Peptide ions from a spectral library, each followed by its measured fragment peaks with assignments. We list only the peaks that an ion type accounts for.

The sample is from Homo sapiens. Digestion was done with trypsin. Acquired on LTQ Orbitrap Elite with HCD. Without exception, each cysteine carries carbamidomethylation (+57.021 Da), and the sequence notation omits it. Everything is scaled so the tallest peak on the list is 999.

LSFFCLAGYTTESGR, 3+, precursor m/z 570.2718
120.081 999 imm(F)
133.043 210 imm(C(cam))
136.075 947 imm(Y)
173.128 204 a2
319.170 426 y3
330.180 164 b3-H2O
448.213 445 y4
549.261 699 y5
650.309 818 y6
813.372 172 y7
853.363 176 y8-NH3
870.389 408 y8
923.427 137 y9-H2O
941.423 200 y9
Est. probability: 0.99

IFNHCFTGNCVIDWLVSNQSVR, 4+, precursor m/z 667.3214
120.081 156 imm(F)
133.043 115 imm(C(cam))
159.076 55 internal TG
159.091 714 imm(W)
175.119 122 y1
187.108 50 internal VS
201.123 42 internal ID-CO
229.117 52 internal ID
233.164 57 a2
274.117 83 internal DW-CO
302.112 62 internal DW
361.219 88 y3
489.278 115 y4
546.243 91 b9^2
603.320 213 y5
617.745 69 b10-NH3^2
626.255 234 b10^2
675.791 95 b11^2
690.352 999 y6
789.419 657 y7
789.845 70 b13^2
902.497 123 y8
1091.472 115 b9
1251.496 65 b10
1578.674 73 b13
Est. probability: 0.99

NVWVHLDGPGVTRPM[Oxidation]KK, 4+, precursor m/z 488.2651
129.102 524 y1-H2O
130.086 225 y1-NH3
147.112 344 y1
159.092 341 imm(W)
186.124 999 a2
197.093 271 b2-NH3
214.118 113 b2
423.210 219 internal WVH
466.771 198 y8^2
484.598 384 y13^3
511.808 176 y10-CH4SO^2
517.620 228 y14^3
543.807 289 y10^2
569.322 129 y11-CH4SO^2
579.643 126 y15^3
601.320 361 y11^2
625.864 153 y12-CH4SO^2
657.867 363 y12^2
694.395 167 y13-CH4SO^2
726.389 199 y13^2
726.894 214 y13^2 iso1
776.448 116 y6
Est. probability: 0.99

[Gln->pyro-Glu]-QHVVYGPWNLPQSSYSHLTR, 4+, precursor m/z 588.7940
136.075 999 imm(Y)
159.091 875 imm(W)
175.118 294 y1
249.097 867 b2
276.166 228 y2
320.171 201 a3
348.166 910 b3
392.531 280 y10^3
419.237 194 a4
447.236 756 b4
475.735 249 b8^2
476.236 256 b8^2 iso1
530.758 227 y9-H2O^2
531.251 709 y9-NH3^2
579.785 277 y10-NH3^2
610.299 327 b5
613.339 345 y5
667.322 979 b6
759.365 236 y6-NH3
776.400 251 y6
863.433 389 y7
1064.495 337 b9
1078.524 471 y9
1175.577 436 y10
Est. probability: 0.99

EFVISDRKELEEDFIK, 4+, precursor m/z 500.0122
120.081 842 imm(F)
129.102 237 y1-H2O
130.086 272 y1-NH3
147.113 380 y1
185.165 381 internal VI-CO
213.159 71 internal VI
249.123 177 a2
259.108 51 b2-H2O
260.196 107 y2
277.117 39 b2
358.175 54 b3-H2O
407.265 126 y3
436.237 48 y10^3
487.259 49 internal SDRK
503.591 303 y12^3
522.288 89 y4
541.286 276 y13^3
541.619 300 y13^3 iso1
574.304 44 y14^3
600.325 35 b10-H2O^2
651.334 119 y5
653.849 53 y10^2
711.370 117 y11^2
746.376 81 y12-NH3^2
754.882 999 y12^2
780.374 84 y6
802.416 47 y13-H2O^2
811.423 213 y13^2
893.461 47 y7
Est. probability: 0.99

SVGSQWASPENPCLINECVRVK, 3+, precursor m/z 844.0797
133.043 97 imm(C(cam))
145.061 109 internal GS
159.092 156 imm(W)
159.112 952 a2
187.107 401 b2
216.098 139 internal SQ
227.102 141 internal PE
230.095 94 internal PC-CO
244.129 219 b3
255.109 131 internal GSQ-H2O
258.090 137 internal PC
273.120 172 internal GSQ
296.124 73 internal SPE-H2O
313.150 140 b4-H2O
314.135 70 internal SPE
315.143 66 internal QW
331.160 96 b4
341.145 465 internal PEN
345.155 64 internal WAS
371.173 78 internal PCL
402.282 157 y3
428.179 159 internal SPEN
441.209 145 b5-H2O
627.289 79 b6-H2O
645.302 93 b6
661.382 193 y5
694.364 461 y11^2
716.336 81 b7
751.383 274 y12^2
790.425 155 y6
855.420 64 y14-H2O^2
855.926 95 y14-NH3^2
864.432 858 y14^2
887.443 88 y7-NH3
899.441 112 y15-NH3^2
904.466 658 y7
907.947 541 y15^2
934.953 85 y16-NH3^2
943.466 390 y16^2
1017.550 477 y8
1027.995 167 y17-NH3^2
1036.509 282 y17^2
1290.667 155 y10
1370.700 77 y11-NH3
1387.717 999 y11
1501.758 153 y12
1727.867 139 y14
Est. probability: 0.99